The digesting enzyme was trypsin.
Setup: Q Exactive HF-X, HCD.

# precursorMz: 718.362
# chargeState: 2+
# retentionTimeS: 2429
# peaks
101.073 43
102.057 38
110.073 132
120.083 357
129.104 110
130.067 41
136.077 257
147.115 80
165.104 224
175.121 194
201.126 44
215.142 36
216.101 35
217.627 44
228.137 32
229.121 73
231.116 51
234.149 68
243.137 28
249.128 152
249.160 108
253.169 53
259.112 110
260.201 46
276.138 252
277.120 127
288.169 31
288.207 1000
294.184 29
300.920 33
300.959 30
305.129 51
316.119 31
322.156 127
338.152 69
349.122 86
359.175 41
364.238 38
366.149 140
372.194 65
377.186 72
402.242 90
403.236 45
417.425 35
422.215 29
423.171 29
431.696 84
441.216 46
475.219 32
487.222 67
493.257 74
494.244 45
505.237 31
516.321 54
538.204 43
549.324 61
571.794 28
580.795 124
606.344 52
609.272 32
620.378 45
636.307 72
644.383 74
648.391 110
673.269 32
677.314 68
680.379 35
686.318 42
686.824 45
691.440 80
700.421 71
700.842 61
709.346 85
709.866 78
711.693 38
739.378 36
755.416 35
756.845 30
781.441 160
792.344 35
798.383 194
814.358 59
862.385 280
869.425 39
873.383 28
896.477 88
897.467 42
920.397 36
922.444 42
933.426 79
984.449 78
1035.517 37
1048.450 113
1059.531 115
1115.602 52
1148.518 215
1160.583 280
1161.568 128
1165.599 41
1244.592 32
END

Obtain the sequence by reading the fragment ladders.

The 2+ precursor ion, m/z 718.362, has neutral mass 1434.709 Da.

Here is the y series, read from the C-terminus and starting from water plus a proton (19.018):
y1 175.121: +156.103 = R
y2 288.207: +113.086 = L/I
y3 403.236: +115.029 = D
y4 516.321: +113.085 = L/I
y5 644.383: +128.062 = Q
y6 781.441: +137.058 = H
y7 896.477: +115.036 = D
y8 1059.531: +163.054 = Y
y9 1160.583: +101.052 = T
Step from the last y ion to MH+: 275.13 = tentatively F + Q, or K + M(+15.99), order unknown

b ladder (N-terminus first), start = proton (1.007):
b2 276.138: +275.131 = tentatively F + Q, or K + M(+15.99), order unknown
b3 377.186: +101.048 = T
b ion 792.344: +415.158 = an open gap
b ion 920.397: +128.053 = Q
b ion 1148.518: +228.121 = tentatively D + L/I, or E + V, order unknown
The whole peptide (MH+ - H2O) lies 269.19 above the last b ion, matching tentatively L/I + R, order unknown

Partial sequence: [gap 275.131]TYDHQLDLR. Each L may be isoleucine.

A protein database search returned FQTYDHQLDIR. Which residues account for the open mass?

Gap 275.131 -> FQ (275.127)
Its calculated mass is 1434.689 Da, and the precursor gives 1434.709.

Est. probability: 99%
Peaks accounted for: y1 (175.12); y2 (288.21); y3 (403.24); y4 (516.32); y5 (644.38); y6 (781.44); y7 (896.48); y8 (1059.53); y9 (1160.58); y9++ (580.80); b2 (276.14); b3 (377.19); b6 (792.34); b7 (920.40); b9 (1148.52); y9-H2O++ (571.79); y10-NH3++ (636.31); b2-NH3 (259.11); b3-H2O (359.18); internal-LD-CO (201.13); internal-LD (229.12); internal-DHQL (494.24); imm Q (101.07); imm H (110.07); imm F (120.08); imm Y (136.08)
Further peaks fit a co-eluting peptide: EFLDAPENAEM(ox)R, 2+, precursor 719.33. Ions: b2 (277.12); y2 (322.16); b4 (505.24); y7 (862.39); y8 (933.43); y9 (1048.45)